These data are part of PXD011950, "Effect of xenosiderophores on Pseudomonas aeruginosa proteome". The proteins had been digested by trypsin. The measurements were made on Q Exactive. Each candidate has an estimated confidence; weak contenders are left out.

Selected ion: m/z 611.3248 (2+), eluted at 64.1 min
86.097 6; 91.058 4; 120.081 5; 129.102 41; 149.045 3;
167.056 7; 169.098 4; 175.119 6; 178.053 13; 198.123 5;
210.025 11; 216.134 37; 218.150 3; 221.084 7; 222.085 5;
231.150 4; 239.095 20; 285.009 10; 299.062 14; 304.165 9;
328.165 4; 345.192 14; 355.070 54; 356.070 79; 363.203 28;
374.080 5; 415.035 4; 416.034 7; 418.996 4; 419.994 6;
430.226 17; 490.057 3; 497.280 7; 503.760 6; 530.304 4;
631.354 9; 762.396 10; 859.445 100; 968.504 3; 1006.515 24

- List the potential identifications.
  - SKFPMTVQGAR: very strong, 99%

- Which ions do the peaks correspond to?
  175.119 y1 +R, 530.304 y5, 631.354 y6 +T, 762.396 y7 +M, 859.445 y8 +P, 430.226 y8++, 1006.515 y9 +F, 503.760 y9++, 216.134 b2 +SK, 363.203 b3 +F, 198.123 b2-H2O, 345.192 b3-H2O, 120.081 Imm-F

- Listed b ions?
  b2 and b3.